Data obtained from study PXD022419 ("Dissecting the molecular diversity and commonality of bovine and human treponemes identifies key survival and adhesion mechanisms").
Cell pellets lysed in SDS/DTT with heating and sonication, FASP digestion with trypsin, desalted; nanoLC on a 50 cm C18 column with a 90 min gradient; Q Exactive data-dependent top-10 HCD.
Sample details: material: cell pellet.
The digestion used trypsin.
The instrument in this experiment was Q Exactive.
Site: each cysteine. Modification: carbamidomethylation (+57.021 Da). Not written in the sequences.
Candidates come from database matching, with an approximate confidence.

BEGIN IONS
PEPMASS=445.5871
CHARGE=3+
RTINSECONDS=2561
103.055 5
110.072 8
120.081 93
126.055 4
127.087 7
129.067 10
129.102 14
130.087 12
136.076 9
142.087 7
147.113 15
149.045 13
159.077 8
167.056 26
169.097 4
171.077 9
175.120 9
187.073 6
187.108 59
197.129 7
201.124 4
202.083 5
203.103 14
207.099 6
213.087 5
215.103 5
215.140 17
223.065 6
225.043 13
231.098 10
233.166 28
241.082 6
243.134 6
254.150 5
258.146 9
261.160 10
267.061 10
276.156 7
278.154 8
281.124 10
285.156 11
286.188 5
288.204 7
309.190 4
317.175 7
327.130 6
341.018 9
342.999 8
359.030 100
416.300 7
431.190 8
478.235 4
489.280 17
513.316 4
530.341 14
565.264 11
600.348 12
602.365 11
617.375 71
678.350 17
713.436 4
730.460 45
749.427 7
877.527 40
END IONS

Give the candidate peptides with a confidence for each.
NTELFLSNLRK
Probability: 99%

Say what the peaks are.
Imm-F at 120.081, y1-H2O at 129.102, y1-NH3 at 130.087, y1 at 147.113, y2-NH3 at 286.188, y5(2+) at 309.190, b3-H2O at 327.130, y3 at 416.300, y4-NH3 at 513.316, y4 at 530.341, y5-NH3 at 600.348, y5 at 617.375, y6-NH3 at 713.436, y6 at 730.460, y7 at 877.527